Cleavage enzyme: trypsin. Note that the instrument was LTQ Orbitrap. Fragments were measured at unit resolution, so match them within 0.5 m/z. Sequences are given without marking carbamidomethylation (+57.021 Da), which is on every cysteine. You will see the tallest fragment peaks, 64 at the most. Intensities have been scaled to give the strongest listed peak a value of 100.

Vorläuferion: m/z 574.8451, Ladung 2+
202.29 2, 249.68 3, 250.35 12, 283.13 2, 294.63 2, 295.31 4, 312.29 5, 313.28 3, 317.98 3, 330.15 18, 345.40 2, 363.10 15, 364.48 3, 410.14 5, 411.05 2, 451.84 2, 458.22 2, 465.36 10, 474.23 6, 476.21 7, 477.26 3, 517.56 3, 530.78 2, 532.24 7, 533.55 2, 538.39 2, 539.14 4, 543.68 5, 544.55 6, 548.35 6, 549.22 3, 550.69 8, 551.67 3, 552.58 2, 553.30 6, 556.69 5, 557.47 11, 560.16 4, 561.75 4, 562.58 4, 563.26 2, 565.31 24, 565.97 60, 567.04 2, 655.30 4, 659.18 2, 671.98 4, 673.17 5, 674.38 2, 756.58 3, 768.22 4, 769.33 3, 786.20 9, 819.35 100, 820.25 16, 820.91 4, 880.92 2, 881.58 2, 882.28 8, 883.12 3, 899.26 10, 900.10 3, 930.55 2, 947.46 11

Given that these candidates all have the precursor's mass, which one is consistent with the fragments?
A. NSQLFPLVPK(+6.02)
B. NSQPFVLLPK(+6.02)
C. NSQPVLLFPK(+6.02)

NSQPFVLLPK(+6.02), labeled B. b and y ions matched: 9 for A, 13 for B and 10 for C.

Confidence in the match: 99%
Ion assignments: 330.15: b3, 363.10: y3, 458.22: y4-H2O, 476.21: y4, 565.97: parent-H2O²⁺, 673.17: b6, 768.22: b7-H2O, 786.20: b7, 819.35: y7, 820.25: y7 isotope, 882.28: b8-NH3, 883.12: b8-NH3 isotope, 899.26: b8, 900.10: b8 isotope, 947.46: y8